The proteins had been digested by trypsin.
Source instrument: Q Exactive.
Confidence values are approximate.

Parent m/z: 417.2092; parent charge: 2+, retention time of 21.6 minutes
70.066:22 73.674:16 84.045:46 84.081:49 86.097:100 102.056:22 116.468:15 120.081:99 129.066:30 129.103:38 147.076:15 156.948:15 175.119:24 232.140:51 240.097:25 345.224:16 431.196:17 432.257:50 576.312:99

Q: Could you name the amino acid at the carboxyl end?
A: It is arginine (R).

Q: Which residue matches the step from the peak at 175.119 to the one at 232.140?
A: It works out to 57.021, which fits glycine (G) (residue mass 57.021).

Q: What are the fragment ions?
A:
* 84.045 = immonium E-18
* 86.097 = immonium L/I
* 102.056 = a1
* 175.119 = y1
* 232.140 = y2
* 240.097 = b2-18
* 345.224 = y3
* 432.257 = y4
* 576.312 = y6

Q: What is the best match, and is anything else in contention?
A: EQGSSLGR
ID confidence: near certain
Lower-ranked matches: none